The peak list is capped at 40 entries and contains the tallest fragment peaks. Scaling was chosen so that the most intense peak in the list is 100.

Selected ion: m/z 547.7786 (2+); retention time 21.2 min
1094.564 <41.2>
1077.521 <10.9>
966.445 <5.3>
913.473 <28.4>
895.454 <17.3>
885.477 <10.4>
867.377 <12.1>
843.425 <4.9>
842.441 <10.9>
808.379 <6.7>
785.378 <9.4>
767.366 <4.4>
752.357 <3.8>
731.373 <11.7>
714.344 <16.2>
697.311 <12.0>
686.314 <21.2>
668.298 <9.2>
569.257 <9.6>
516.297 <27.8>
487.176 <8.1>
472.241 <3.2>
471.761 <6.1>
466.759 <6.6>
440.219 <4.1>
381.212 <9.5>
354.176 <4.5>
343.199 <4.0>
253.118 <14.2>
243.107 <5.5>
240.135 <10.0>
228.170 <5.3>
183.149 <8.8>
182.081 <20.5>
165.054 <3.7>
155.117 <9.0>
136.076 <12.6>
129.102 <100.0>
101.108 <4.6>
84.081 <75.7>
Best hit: KVDENQKAY
Conf.: confident, 99%
Runners-up: none in contention
Formula: C47H75N13O17 | Calculated monoisotopic mass: 1093.5404 Da | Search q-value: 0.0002 | Protein match: Multidrug resistance-associated protein 1 (ABCC1, P33527) | Position in protein: 1181-1189 | Neutral mass: 1093.543 Da | Residues the ladder does not order: N5-Q6
Annotated peaks: {"Imm-K-NH3": 84.081, "a1": 101.108, "Imm-Y": 136.076, "y1": 182.081, "b2": 228.170, "y2": 253.118, "b3": 343.199, "y3": 381.212, "b4": 472.241, "internal DENQ": 487.176, "b5-NH3": 569.257, "b6-NH3": 697.311, "b6": 714.344, "y6": 752.357, "b7": 842.441, "y7": 867.377, "a8": 885.477, "b8-H2O": 895.454, "b8": 913.473, "y8": 966.445}

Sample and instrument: The sample comes from Homo sapiens. Keep in mind that nobody digested this sample with a protease before measuring it. Recorded on orbitrap.